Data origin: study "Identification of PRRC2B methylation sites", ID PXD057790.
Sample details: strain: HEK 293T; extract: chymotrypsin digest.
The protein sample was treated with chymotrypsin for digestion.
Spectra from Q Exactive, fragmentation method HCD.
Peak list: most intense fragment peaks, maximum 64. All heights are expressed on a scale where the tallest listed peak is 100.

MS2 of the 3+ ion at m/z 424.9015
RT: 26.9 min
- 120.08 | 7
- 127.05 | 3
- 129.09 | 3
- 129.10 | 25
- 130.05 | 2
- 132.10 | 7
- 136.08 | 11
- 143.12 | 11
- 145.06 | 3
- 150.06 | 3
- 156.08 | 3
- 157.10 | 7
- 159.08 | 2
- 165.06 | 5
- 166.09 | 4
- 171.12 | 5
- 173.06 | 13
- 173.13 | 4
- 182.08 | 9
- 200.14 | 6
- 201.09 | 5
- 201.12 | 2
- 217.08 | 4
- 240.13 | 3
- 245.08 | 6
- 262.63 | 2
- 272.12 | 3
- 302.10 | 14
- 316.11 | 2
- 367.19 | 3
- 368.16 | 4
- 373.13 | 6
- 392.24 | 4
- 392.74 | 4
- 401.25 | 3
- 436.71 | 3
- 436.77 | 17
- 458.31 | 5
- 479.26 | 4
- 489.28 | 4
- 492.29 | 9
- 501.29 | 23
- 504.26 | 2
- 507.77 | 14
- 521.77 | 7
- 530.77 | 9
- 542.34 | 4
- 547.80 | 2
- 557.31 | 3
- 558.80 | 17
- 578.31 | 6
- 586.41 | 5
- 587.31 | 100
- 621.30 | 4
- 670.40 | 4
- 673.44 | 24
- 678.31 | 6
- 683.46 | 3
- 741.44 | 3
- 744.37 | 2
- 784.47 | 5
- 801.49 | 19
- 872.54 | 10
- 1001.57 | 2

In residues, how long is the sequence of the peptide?
It has 12 residues.

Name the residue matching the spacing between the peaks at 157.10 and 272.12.
Difference 115.02, in line with aspartate (D) (residue mass 115.03).

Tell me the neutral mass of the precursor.
From (m/z − 1.00728) × 3 we get 1271.683 Da.

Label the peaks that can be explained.
129.10 (a2+), 132.10 (y1+), 157.10 (b2+), 201.09 (internal-EA), 217.08 (internal-DE-CO), 245.08 (internal-DE), 272.12 (b3+), 302.10 (internal-GDE), 316.11 (internal-DEA), 373.13 (internal-GDEA), 392.24 (y7-H2O++), 392.74 (y7-NH3++), 401.25 (y7++), 436.77 (y8++), 458.31 (y4+), 492.29 (y9-H2O++), 501.29 (y9++), 558.80 (y10++), 578.31 (y11-H2O++), 586.41 (y5+), 587.31 (y11++), 673.44 (y6+), 784.47 (y7-NH3+), 801.49 (y7+), 872.54 (y8+), 1001.57 (y9+)

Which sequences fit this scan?
VGDEAQSKRGIL, probability 0.99

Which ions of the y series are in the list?
y1, y4, y5, y6, y7, y8, y9, y10 and y11.

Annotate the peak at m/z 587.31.
mz=587.31; ion=y11++; description=the last 11 residues (GDEAQSKRGIL), charge 2+

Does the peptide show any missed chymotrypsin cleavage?
No.